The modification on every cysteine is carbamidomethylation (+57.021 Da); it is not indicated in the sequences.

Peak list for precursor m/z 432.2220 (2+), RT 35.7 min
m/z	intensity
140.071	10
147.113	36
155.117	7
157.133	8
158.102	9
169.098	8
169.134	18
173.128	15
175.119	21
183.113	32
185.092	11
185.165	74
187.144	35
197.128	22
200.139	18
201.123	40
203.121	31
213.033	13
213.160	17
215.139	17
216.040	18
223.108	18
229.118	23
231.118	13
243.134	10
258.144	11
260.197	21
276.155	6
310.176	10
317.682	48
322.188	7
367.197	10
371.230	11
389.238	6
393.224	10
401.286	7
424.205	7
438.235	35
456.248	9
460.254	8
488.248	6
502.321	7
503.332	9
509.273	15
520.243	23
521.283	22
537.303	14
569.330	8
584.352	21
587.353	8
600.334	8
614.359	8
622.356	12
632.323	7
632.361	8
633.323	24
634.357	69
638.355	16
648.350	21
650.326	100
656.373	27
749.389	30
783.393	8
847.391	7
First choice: MVLPM(ox)EK (confidence 90%)
Modified residues: oxidation on M5
Chemical formula: C37H66N8O11S2
Monoisotopic mass: 862.4292 Da
Mass error: +0.2 ppm
Backbone bonds with an ion: 4 of 6
Organism: Bos taurus
Precursor neutral mass: 862.429 Da
Order not shown by the fragments: M1-V2, P4-M5
Peak labels: 147.113 y1, 203.121 a2, 231.118 b2, 258.144 y2-H2O, 276.155 y2, 456.248 y4-CH4SO, 520.243 y4, 569.330 y5-CH4SO, 633.323 y5

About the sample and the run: Sample origin: Bos taurus. The proteins underwent trypsin digestion. Note that the data were acquired on Q Exactive with HCD fragmentation.